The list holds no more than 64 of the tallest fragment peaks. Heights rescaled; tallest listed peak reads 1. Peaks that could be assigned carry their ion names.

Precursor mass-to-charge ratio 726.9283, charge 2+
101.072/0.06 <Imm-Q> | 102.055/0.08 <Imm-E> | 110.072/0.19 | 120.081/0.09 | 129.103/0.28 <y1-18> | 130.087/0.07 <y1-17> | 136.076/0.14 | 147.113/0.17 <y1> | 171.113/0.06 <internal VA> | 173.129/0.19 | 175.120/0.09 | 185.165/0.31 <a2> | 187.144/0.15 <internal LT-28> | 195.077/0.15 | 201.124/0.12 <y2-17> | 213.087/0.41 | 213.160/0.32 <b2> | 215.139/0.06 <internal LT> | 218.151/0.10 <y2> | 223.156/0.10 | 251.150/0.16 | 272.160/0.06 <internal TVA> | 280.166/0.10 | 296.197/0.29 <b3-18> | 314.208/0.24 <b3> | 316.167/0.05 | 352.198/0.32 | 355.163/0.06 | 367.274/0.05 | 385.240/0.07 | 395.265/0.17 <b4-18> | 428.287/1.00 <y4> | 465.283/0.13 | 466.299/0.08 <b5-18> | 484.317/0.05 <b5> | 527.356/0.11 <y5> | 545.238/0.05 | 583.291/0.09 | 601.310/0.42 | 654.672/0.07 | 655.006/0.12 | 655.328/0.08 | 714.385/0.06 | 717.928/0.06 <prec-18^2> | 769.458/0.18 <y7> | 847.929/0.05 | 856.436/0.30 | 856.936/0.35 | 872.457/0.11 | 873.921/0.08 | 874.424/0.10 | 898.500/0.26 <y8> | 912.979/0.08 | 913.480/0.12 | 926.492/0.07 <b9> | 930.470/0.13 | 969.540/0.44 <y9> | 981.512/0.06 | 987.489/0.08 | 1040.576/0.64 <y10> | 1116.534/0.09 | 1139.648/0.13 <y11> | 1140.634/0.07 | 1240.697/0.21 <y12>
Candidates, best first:
- VLTVAAENQVPLAK (99%)
PTMs: none
Calculated monoisotopic mass: 1451.8348 Da
Precursor mass error: +5.0 ppm
Share of listed intensity explained: 55%
Backbone bonds with an ion: 10 of 13

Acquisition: The sample was prepared from Homo sapiens. Sample details: material: glioblastoma cell line cells. Fragmentation = HCD.